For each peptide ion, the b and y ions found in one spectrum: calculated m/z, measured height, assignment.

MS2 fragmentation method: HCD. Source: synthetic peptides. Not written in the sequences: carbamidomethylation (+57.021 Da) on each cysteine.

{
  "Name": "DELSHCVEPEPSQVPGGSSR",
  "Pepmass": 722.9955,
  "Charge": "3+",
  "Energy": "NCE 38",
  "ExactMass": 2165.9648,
  "peaks": [
  {"mz": 175.119, "h": 82, "assignment": "y1"},
  {"mz": 245.077, "h": 61, "assignment": "b2"},
  {"mz": 262.151, "h": 8, "assignment": "y2"},
  {"mz": 280.643, "h": 154, "assignment": "y6^2"},
  {"mz": 349.183, "h": 6, "assignment": "y3"},
  {"mz": 358.161, "h": 14, "assignment": "b3"},
  {"mz": 394.206, "h": 8, "assignment": "y8^2"},
  {"mz": 406.204, "h": 32, "assignment": "y4"},
  {"mz": 445.193, "h": 10, "assignment": "b4"},
  {"mz": 463.226, "h": 153, "assignment": "y5"},
  {"mz": 486.249, "h": 20, "assignment": "y10^2"},
  {"mz": 534.227, "h": 7, "assignment": "b9^2"},
  {"mz": 560.279, "h": 999, "assignment": "y6"},
  {"mz": 582.252, "h": 71, "assignment": "b5"},
  {"mz": 659.347, "h": 122, "assignment": "y7"},
  {"mz": 742.282, "h": 141, "assignment": "b6"},
  {"mz": 787.406, "h": 63, "assignment": "y8"},
  {"mz": 841.351, "h": 109, "assignment": "b7"},
  {"mz": 874.438, "h": 82, "assignment": "y9"},
  {"mz": 970.393, "h": 212, "assignment": "b8"},
  {"mz": 971.490, "h": 145, "assignment": "y10"},
  {"mz": 1067.446, "h": 6, "assignment": "b9"},
  {"mz": 1196.489, "h": 57, "assignment": "b10"}
]
}

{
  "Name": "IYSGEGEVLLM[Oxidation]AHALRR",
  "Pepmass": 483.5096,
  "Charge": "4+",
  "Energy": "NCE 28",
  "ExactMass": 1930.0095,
  "peaks": [
  {"mz": 175.119, "h": 88, "assignment": "y1"},
  {"mz": 277.155, "h": 121, "assignment": "b2"},
  {"mz": 326.704, "h": 31, "assignment": "y5^2"},
  {"mz": 328.524, "h": 48, "assignment": "y8^3"},
  {"mz": 362.222, "h": 74, "assignment": "y6^2"},
  {"mz": 364.187, "h": 30, "assignment": "b3"},
  {"mz": 366.218, "h": 85, "assignment": "y9^3"},
  {"mz": 399.241, "h": 42, "assignment": "y10^3"},
  {"mz": 421.208, "h": 9, "assignment": "b4"},
  {"mz": 435.740, "h": 266, "assignment": "y7^2"},
  {"mz": 492.282, "h": 741, "assignment": "y8^2"},
  {"mz": 515.341, "h": 12, "assignment": "y4"},
  {"mz": 523.284, "h": 12, "assignment": "y14^3"},
  {"mz": 548.824, "h": 999, "assignment": "y9^2"},
  {"mz": 550.251, "h": 29, "assignment": "b5"},
  {"mz": 552.295, "h": 34, "assignment": "y15^3"},
  {"mz": 598.358, "h": 547, "assignment": "y10^2"},
  {"mz": 606.649, "h": 30, "assignment": "y16^3"},
  {"mz": 607.272, "h": 38, "assignment": "b6"},
  {"mz": 662.880, "h": 104, "assignment": "y11^2"},
  {"mz": 691.390, "h": 560, "assignment": "y12^2"},
  {"mz": 723.437, "h": 13, "assignment": "y6"},
  {"mz": 736.315, "h": 131, "assignment": "b7"},
  {"mz": 755.912, "h": 144, "assignment": "y13^2"},
  {"mz": 784.422, "h": 300, "assignment": "y14^2"},
  {"mz": 827.938, "h": 143, "assignment": "y15^2"},
  {"mz": 835.383, "h": 81, "assignment": "b8"}
]
}

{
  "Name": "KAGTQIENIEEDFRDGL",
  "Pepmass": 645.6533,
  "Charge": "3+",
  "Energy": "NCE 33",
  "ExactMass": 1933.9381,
  "peaks": [
  {"mz": 132.102, "h": 996, "assignment": "y1"},
  {"mz": 189.123, "h": 109, "assignment": "y2"},
  {"mz": 200.139, "h": 268, "assignment": "b2"},
  {"mz": 364.701, "h": 107, "assignment": "b7^2"},
  {"mz": 421.722, "h": 126, "assignment": "b8^2"},
  {"mz": 460.251, "h": 243, "assignment": "y4"},
  {"mz": 478.264, "h": 94, "assignment": "b9^2"},
  {"mz": 486.267, "h": 583, "assignment": "b5"},
  {"mz": 599.351, "h": 495, "assignment": "b6"},
  {"mz": 607.320, "h": 822, "assignment": "y5"},
  {"mz": 722.347, "h": 447, "assignment": "y6"},
  {"mz": 728.394, "h": 373, "assignment": "b7"},
  {"mz": 842.437, "h": 999, "assignment": "b8"},
  {"mz": 851.389, "h": 766, "assignment": "y7"},
  {"mz": 955.521, "h": 163, "assignment": "b9"},
  {"mz": 980.432, "h": 742, "assignment": "y8"},
  {"mz": 1207.559, "h": 78, "assignment": "y10"}
]
}

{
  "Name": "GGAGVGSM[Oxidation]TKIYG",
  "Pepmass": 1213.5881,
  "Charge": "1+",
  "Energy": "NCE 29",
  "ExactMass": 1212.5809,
  "peaks": [
  {"mz": 243.109, "h": 34, "assignment": "b4"},
  {"mz": 342.177, "h": 79, "assignment": "b5"},
  {"mz": 399.199, "h": 28, "assignment": "b6"},
  {"mz": 480.282, "h": 127, "assignment": "y4"},
  {"mz": 486.231, "h": 49, "assignment": "b7"},
  {"mz": 581.329, "h": 155, "assignment": "y5"},
  {"mz": 633.266, "h": 72, "assignment": "b8"},
  {"mz": 728.365, "h": 67, "assignment": "y6"},
  {"mz": 734.314, "h": 107, "assignment": "b9"},
  {"mz": 815.397, "h": 65, "assignment": "y7"},
  {"mz": 862.409, "h": 346, "assignment": "b10"},
  {"mz": 872.418, "h": 150, "assignment": "y8"},
  {"mz": 971.487, "h": 31, "assignment": "y9"},
  {"mz": 975.493, "h": 999, "assignment": "b11"},
  {"mz": 1028.508, "h": 70, "assignment": "y10"},
  {"mz": 1099.545, "h": 49, "assignment": "y11"},
  {"mz": 1138.556, "h": 463, "assignment": "b12"}
]
}

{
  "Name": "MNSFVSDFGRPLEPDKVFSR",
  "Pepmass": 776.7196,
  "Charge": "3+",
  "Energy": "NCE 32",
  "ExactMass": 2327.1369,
  "peaks": [
  {"mz": 175.119, "h": 180, "assignment": "y1"},
  {"mz": 246.091, "h": 316, "assignment": "b2"},
  {"mz": 333.123, "h": 168, "assignment": "b3"},
  {"mz": 424.735, "h": 98, "assignment": "y7^2"},
  {"mz": 636.383, "h": 206, "assignment": "y5"},
  {"mz": 700.886, "h": 169, "assignment": "y12^2"},
  {"mz": 774.420, "h": 450, "assignment": "y13^2"},
  {"mz": 831.934, "h": 207, "assignment": "y14^2"},
  {"mz": 848.462, "h": 142, "assignment": "y7"},
  {"mz": 875.450, "h": 999, "assignment": "y15^2"},
  {"mz": 924.984, "h": 670, "assignment": "y16^2"},
  {"mz": 998.518, "h": 313, "assignment": "y17^2"},
  {"mz": 1042.034, "h": 683, "assignment": "y18^2"},
  {"mz": 1099.055, "h": 150, "assignment": "y19^2"},
  {"mz": 1187.642, "h": 144, "assignment": "y10"}
]
}

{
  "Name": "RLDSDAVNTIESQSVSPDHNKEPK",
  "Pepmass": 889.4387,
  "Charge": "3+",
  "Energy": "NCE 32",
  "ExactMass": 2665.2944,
  "peaks": [
  {"mz": 147.113, "h": 225, "assignment": "y1"},
  {"mz": 187.108, "h": 90, "assignment": "y3^2"},
  {"mz": 244.166, "h": 999, "assignment": "y2"},
  {"mz": 251.155, "h": 85, "assignment": "y4^2"},
  {"mz": 376.706, "h": 185, "assignment": "y6^2"},
  {"mz": 385.219, "h": 167, "assignment": "b3"},
  {"mz": 436.217, "h": 149, "assignment": "b8^2"},
  {"mz": 482.746, "h": 263, "assignment": "y8^2"},
  {"mz": 486.741, "h": 633, "assignment": "b9^2"},
  {"mz": 526.262, "h": 185, "assignment": "y9^2"},
  {"mz": 543.283, "h": 134, "assignment": "b10^2"},
  {"mz": 587.278, "h": 247, "assignment": "b5"},
  {"mz": 658.315, "h": 410, "assignment": "b6"},
  {"mz": 726.857, "h": 209, "assignment": "y13^2"},
  {"mz": 752.405, "h": 258, "assignment": "y6"},
  {"mz": 757.384, "h": 629, "assignment": "b7"},
  {"mz": 791.379, "h": 111, "assignment": "y14^2"},
  {"mz": 871.427, "h": 626, "assignment": "b8"},
  {"mz": 955.466, "h": 197, "assignment": "y17^2"},
  {"mz": 964.485, "h": 498, "assignment": "y8"},
  {"mz": 972.474, "h": 569, "assignment": "b9"},
  {"mz": 1051.517, "h": 588, "assignment": "y9"},
  {"mz": 1085.559, "h": 382, "assignment": "b10"},
  {"mz": 1147.554, "h": 231, "assignment": "b21^2"},
  {"mz": 1150.585, "h": 185, "assignment": "y10"},
  {"mz": 1212.075, "h": 278, "assignment": "b22^2"},
  {"mz": 1214.601, "h": 410, "assignment": "b11"},
  {"mz": 1237.617, "h": 305, "assignment": "y11"},
  {"mz": 1301.633, "h": 108, "assignment": "b12"},
  {"mz": 1452.708, "h": 245, "assignment": "y13"},
  {"mz": 1581.750, "h": 143, "assignment": "y14"}
]
}

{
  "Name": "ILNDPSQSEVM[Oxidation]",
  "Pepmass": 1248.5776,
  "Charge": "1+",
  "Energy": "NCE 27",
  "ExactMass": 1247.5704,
  "peaks": [
  {"mz": 166.053, "h": 44, "assignment": "y1"},
  {"mz": 227.175, "h": 41, "assignment": "b2"},
  {"mz": 265.122, "h": 71, "assignment": "y2"},
  {"mz": 341.218, "h": 23, "assignment": "b3"},
  {"mz": 394.164, "h": 15, "assignment": "y3"},
  {"mz": 456.245, "h": 153, "assignment": "b4"},
  {"mz": 481.196, "h": 79, "assignment": "y4"},
  {"mz": 553.298, "h": 40, "assignment": "b5"},
  {"mz": 609.255, "h": 129, "assignment": "y5"},
  {"mz": 640.330, "h": 89, "assignment": "b6"},
  {"mz": 696.287, "h": 37, "assignment": "y6"},
  {"mz": 768.389, "h": 412, "assignment": "b7"},
  {"mz": 793.340, "h": 999, "assignment": "y7"},
  {"mz": 855.421, "h": 211, "assignment": "b8"},
  {"mz": 908.367, "h": 157, "assignment": "y8"},
  {"mz": 984.463, "h": 299, "assignment": "b9"},
  {"mz": 1022.410, "h": 112, "assignment": "y9"},
  {"mz": 1083.532, "h": 283, "assignment": "b10"},
  {"mz": 1135.494, "h": 23, "assignment": "y10"}
]
}

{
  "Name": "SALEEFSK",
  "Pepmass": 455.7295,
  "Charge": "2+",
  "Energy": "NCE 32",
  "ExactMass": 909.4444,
  "peaks": [
  {"mz": 147.113, "h": 130, "assignment": "y1"},
  {"mz": 159.076, "h": 555, "assignment": "b2"},
  {"mz": 234.145, "h": 332, "assignment": "y2"},
  {"mz": 272.160, "h": 60, "assignment": "b3"},
  {"mz": 376.695, "h": 113, "assignment": "y6^2"},
  {"mz": 381.213, "h": 362, "assignment": "y3"},
  {"mz": 401.203, "h": 10, "assignment": "b4"},
  {"mz": 510.256, "h": 427, "assignment": "y4"},
  {"mz": 639.298, "h": 824, "assignment": "y5"},
  {"mz": 752.383, "h": 999, "assignment": "y6"},
  {"mz": 823.420, "h": 112, "assignment": "y7"}
]
}

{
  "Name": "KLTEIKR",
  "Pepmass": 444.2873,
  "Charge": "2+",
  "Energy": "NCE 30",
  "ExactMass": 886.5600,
  "peaks": [
  {"mz": 175.119, "h": 365, "assignment": "y1"},
  {"mz": 242.186, "h": 184, "assignment": "b2"},
  {"mz": 303.214, "h": 41, "assignment": "y2"},
  {"mz": 323.698, "h": 54, "assignment": "y5^2"},
  {"mz": 343.234, "h": 27, "assignment": "b3"},
  {"mz": 380.240, "h": 83, "assignment": "y6^2"},
  {"mz": 416.298, "h": 96, "assignment": "y3"},
  {"mz": 472.277, "h": 23, "assignment": "b4"},
  {"mz": 545.341, "h": 136, "assignment": "y4"},
  {"mz": 585.361, "h": 30, "assignment": "b5"},
  {"mz": 646.388, "h": 999, "assignment": "y5"},
  {"mz": 713.456, "h": 41, "assignment": "b6"},
  {"mz": 759.472, "h": 604, "assignment": "y6"}
]
}